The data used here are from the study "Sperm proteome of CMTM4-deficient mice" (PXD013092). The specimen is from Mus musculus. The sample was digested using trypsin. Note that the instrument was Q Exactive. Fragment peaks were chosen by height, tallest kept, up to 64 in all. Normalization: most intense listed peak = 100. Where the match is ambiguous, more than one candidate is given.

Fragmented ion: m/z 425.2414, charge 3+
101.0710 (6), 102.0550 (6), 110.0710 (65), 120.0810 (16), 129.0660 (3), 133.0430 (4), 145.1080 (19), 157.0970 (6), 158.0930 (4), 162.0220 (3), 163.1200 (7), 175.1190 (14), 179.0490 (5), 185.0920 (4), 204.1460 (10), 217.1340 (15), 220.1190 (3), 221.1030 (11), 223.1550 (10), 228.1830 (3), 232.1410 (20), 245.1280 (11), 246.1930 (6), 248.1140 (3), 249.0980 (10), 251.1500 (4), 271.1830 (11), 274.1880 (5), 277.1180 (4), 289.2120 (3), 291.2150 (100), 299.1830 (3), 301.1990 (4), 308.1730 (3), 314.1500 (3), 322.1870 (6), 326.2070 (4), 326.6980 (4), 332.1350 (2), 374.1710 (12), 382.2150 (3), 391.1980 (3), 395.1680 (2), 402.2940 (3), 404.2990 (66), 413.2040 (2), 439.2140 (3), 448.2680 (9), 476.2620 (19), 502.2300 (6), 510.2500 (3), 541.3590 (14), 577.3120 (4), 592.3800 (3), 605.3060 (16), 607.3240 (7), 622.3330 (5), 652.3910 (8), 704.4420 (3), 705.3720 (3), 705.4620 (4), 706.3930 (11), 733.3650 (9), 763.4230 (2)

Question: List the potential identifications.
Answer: [iTRAQ4plex]-SPFEQHIK[iTRAQ4plex]
Match confidence: 99%
Not ruled out: none

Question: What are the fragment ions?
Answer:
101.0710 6 imm. Q
102.0550 6 imm. E
110.0710 65 imm. H
120.0810 16 imm. F
129.0660 3 ?
133.0430 4 ?
145.1080 19 tag ion
157.0970 6 ?
158.0930 4 ?
162.0220 3 ?
163.1200 7 ?
175.1190 14 ?
179.0490 5 ?
185.0920 4 ?
204.1460 10 a1
217.1340 15 internal-PF-CO
220.1190 3 ?
221.1030 11 ?
223.1550 10 internal-HI-CO
228.1830 3 ?
232.1410 20 b1
245.1280 11 internal-PF
246.1930 6 ?
248.1140 3 ?
249.0980 10 ?
251.1500 4 internal-HI
271.1830 11 y3(2+)
274.1880 5 y1-NH3
277.1180 4 internal-FE
289.2120 3 ?
291.2150 100 y1
299.1830 3 ?
301.1990 4 a2
308.1730 3 ?
314.1500 3 ?
322.1870 6 ?
326.2070 4 ?
326.6980 4 y4-NH3(2+)
332.1350 2 ?
374.1710 12 internal-PFE
382.2150 3 ?
391.1980 3 ?
395.1680 2 internal-EQH
402.2940 3 ?
404.2990 66 y2
413.2040 2 ?
439.2140 3 ?
448.2680 9 a3
476.2620 19 b3
502.2300 6 internal-PFEQ
510.2500 3 ?
541.3590 14 y3
577.3120 4 a4
592.3800 3 ?
605.3060 16 b4
607.3240 7 ?
622.3330 5 ?
652.3910 8 y4-NH3
704.4420 3 ?
705.3720 3 a5
705.4620 4 ?
706.3930 11 ?
733.3650 9 b5
763.4230 2 ?

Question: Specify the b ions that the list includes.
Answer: b1, b3, b4 and b5.

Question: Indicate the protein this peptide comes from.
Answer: Protein FAM3C (Fam3c, Q91VU0), residues 194 to 201.